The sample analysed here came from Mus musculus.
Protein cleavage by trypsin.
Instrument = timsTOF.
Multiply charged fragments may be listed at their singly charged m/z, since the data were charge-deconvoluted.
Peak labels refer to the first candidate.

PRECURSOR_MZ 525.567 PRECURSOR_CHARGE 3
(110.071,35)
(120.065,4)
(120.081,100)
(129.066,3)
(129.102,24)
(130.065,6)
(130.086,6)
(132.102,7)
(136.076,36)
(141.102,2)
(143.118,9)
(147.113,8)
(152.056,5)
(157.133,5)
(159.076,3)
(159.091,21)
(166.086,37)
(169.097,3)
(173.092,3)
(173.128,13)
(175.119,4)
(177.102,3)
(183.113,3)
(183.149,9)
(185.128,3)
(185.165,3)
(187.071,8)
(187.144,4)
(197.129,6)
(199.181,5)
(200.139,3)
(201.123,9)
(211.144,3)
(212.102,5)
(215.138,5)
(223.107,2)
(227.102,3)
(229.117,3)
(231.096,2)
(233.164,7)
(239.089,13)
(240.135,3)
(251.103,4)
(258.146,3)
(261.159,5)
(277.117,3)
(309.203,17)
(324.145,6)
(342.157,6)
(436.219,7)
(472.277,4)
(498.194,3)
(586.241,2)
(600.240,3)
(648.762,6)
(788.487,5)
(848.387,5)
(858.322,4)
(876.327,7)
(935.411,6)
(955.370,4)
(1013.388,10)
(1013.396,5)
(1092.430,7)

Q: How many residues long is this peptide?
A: Residue count: 13.

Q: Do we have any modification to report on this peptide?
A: Yes, it is modified: carbamidomethylation on C4.

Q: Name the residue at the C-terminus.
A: It is phenylalanine (F).

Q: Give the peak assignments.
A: 166.09 y1 | 342.16 b3 | 876.33 b8 | 1013.39 b9 | 600.24 b10++ | 648.76 b11++ | 261.16 y2-H2O | 324.15 b3-H2O | 858.32 b8-H2O | 498.19 b9-H2O++ | 177.10 a2 | 159.08 int(SA) | 183.15 int(PI-CO) | 211.14 int(PI) | 110.07 imm. H | 120.08 imm. F | 159.09 imm. W

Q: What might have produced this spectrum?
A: GFHC(+57.02)ESSAHWPIF (0.99)

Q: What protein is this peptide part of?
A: Eukaryotic translation initiation factor 3 subunit B (Eif3b, Q8JZQ9), residues 406 to 418.